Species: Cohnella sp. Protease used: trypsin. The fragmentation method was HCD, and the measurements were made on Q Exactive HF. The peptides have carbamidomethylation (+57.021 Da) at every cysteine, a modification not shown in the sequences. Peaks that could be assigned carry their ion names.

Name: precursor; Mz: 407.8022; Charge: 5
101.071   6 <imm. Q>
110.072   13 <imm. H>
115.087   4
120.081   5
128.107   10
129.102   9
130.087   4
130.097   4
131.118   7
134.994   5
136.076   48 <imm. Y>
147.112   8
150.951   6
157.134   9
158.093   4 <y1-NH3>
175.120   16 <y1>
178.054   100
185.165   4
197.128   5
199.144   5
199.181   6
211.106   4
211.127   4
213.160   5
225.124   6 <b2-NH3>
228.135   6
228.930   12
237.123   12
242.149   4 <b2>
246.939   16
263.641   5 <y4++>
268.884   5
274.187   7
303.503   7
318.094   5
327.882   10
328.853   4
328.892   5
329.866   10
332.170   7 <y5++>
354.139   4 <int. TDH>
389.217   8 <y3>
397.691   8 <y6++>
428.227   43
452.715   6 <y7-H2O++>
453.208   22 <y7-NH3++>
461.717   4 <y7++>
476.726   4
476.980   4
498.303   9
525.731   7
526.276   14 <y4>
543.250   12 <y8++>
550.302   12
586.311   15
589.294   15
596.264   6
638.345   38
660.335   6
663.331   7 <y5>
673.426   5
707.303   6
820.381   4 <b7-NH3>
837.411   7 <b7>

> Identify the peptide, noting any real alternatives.
LQTDHIELYQMHHVDR
Estimated confidence: 99%

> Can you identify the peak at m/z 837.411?
Ion b7 is the peak at m/z 837.411: the first 7 residues (LQTDHIE), charge 1+.

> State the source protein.
Aldo/keto reductase (KB449_11430, A0ABT6THZ2, Cohnella hashimotonis), residues 119 to 134.

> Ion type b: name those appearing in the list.
b2 and b7.